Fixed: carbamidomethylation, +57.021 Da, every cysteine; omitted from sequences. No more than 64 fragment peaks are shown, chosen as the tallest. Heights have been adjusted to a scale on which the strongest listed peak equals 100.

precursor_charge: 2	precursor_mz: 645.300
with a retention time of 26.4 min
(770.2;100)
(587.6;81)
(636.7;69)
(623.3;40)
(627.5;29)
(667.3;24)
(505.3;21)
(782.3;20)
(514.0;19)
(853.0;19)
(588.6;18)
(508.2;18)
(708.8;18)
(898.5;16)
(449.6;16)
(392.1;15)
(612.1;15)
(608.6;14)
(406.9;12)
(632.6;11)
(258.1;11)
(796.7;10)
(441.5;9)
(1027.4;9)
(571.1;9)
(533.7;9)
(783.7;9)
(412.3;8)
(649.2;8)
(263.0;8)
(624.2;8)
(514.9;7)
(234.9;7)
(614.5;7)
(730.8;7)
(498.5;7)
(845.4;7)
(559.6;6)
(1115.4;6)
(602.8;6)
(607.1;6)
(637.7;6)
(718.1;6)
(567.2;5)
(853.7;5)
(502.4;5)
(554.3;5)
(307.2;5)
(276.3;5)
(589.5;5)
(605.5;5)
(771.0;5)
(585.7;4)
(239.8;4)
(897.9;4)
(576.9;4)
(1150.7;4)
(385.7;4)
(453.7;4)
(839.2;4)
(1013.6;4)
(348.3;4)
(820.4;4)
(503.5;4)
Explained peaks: 770.2: y6, 587.6: y9^2, 636.7: precursor-H2O^2, 623.3: y5, 667.3: b5, 505.3: y8-H2O^2, 782.3: b6, 508.2: y4, 898.5: y7, 449.6: y7^2, 392.1: b3, 258.1: y2-H2O, 1027.4: y8, 649.2: b5-H2O, 263.0: b2, 624.2: y5 13C, 1115.4: b9, 276.3: y2, 771.0: y6 13C, 385.7: y6^2
Best candidate: DFEKFDTMTR
Estimated confidence: 99%
Elemental formula: C56H84N14O19S | Calculated monoisotopic mass: 1288.5758 Da | Matched intensity: 57% | Bonds covered: 8 of 9 | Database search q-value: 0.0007 | Precursor neutral mass: 1288.585 Da | Order not fixed by the main ion series: T7-M8

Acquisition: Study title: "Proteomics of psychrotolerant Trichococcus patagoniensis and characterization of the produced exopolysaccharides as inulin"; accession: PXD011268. The sample is from Trichococcus patagoniensis. Recorded for this sample: strain: DSM 18806T; material: cells; treatment: growth at 0 °C; extract: French press lysate, in-gel tryptic digest; fraction: gel slice b. Digestion was done with trypsin. Peptides were fragmented with CID and the spectra were recorded on LTQ Orbitrap. The fragment scans are low resolution (about ±0.5 m/z).